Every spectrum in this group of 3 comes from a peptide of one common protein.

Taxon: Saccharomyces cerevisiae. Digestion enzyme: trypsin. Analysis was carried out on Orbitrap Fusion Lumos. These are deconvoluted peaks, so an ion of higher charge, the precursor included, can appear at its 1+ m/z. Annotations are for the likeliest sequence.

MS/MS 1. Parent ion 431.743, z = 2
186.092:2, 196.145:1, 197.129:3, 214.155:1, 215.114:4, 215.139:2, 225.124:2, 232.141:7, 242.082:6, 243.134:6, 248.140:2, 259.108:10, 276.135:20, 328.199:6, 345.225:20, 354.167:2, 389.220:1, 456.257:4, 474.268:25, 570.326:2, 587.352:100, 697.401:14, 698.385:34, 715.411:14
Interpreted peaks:
232.14  y2 +GR
345.23  y3 +L
474.27  y4 +E
587.35  y5 +L
715.41  y6 +Q
276.14  b2 +FQ
389.22  b3 +L
215.11  y2-NH3
328.20  y3-NH3
456.26  y4-H2O
570.33  y5-NH3
697.40  y6-H2O
698.39  y6-NH3
259.11  b2-NH3
248.14  a2
215.14  LE-CO internal
225.12  LE-H2O internal
243.13  LE internal
Call: FQLELGR
Certainty: firm

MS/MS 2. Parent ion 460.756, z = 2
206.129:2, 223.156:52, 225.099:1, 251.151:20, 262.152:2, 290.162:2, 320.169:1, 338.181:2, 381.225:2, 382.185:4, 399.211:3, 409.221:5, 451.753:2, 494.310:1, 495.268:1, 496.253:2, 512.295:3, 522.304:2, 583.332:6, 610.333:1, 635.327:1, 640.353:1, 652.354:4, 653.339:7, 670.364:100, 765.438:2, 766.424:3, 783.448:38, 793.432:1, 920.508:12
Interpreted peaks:
262.15  y2 +SR
399.21  y3 +H
512.30  y4 +L
583.33  y5 +A
670.36  y6 +S
783.45  y7 +I
251.15  b2 +HI
338.18  b3 +S
409.22  b4 +A
522.30  b5 +L
382.19  y3-NH3
495.27  y4-NH3
652.35  y6-H2O
653.34  y6-NH3
765.44  y7-H2O
766.42  y7-NH3
320.17  b3-H2O
223.16  a2
381.23  a4
494.31  a5
451.75  p-H2O++
920.51  p
225.10  HS internal
Call: HISALHSR
Certainty: firm

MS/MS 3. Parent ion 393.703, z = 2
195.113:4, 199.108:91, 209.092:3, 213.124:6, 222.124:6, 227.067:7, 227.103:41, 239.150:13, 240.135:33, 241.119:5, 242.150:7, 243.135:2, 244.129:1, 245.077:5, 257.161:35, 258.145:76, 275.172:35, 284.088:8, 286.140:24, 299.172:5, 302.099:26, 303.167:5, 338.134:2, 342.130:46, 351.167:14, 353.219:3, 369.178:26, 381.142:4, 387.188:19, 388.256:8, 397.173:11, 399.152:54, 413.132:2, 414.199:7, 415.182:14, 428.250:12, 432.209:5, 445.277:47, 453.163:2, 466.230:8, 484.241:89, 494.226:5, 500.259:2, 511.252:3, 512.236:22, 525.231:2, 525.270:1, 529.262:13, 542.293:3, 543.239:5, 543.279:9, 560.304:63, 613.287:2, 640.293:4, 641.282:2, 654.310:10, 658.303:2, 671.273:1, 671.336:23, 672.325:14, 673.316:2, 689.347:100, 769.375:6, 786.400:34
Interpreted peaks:
275.17  y2 +QK
388.26  y3 +L
445.28  y4 +G
560.30  y5 +D
689.35  y6 +E
227.10  b2 +PE
342.13  b3 +D
399.15  b4 +G
512.24  b5 +L
640.29  b6 +Q
257.16  y2-H2O
258.15  y2-NH3
428.25  y4-NH3
542.29  y5-H2O
543.28  y5-NH3
671.34  y6-H2O
672.33  y6-NH3
209.09  b2-H2O
381.14  b4-H2O
494.23  b5-H2O
199.11  a2
484.24  a5
786.40  p
227.07  ED-H2O internal
242.15  LQ internal
245.08  ED internal
284.09  EDG-H2O internal
286.14  DGL internal
299.17  GLQ internal
302.10  EDG internal
414.20  DGLQ internal
415.18  EDGL internal
673.32  y6-NH3 13C
Call: PEDGLQK
Certainty: firm

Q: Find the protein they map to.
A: Acetyl-CoA carboxylase (ACC1, Q00955).